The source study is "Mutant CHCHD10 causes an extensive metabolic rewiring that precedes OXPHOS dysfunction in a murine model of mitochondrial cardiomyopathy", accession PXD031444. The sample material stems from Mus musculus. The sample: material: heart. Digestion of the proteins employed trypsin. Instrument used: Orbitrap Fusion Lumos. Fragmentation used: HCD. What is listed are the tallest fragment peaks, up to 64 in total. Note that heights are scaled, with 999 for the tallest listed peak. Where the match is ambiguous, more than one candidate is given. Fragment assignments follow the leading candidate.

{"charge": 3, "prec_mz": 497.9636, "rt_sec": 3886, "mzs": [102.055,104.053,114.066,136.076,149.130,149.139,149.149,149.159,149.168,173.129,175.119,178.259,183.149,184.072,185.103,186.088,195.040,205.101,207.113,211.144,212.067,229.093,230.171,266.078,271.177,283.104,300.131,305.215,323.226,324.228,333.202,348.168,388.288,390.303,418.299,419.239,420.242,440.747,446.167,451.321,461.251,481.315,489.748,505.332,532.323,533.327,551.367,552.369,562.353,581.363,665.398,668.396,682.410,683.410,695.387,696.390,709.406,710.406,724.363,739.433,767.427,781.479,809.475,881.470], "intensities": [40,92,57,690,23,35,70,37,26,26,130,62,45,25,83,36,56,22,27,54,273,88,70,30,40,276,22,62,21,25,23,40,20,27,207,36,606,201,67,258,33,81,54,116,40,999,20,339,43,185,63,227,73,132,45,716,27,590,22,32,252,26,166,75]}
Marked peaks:
| m/z | ion |
|---|---|
| 102.055 | imm(E) |
| 104.053 | imm(M) |
| 136.076 | imm(Y) |
| 305.215 | tag ion |
| 333.202 | y3-H2O++ |
| 390.303 | a1+ |
| 418.299 | b1+ |
| 451.321 | y1+ |
| 552.369 | y2+ |
| 581.363 | b2+ |
| 665.398 | y3-H2O+ |
| 682.410 | a3+ |
| 683.410 | y3+ |
| 710.406 | b3+ |
| 781.479 | a4+ |
| 809.475 | b4+ |
Putative peptide: [+304.2071]-LYEVMTK[+304.2071] 99%
Chemical formula: C56[13C]14H116N10[15N]4O18S; Theoretical neutral mass: 1490.8664 Da; Error: +1.7 ppm; Bonds covered: 6 of 6; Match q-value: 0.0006; Precursor neutral mass: 1490.869 Da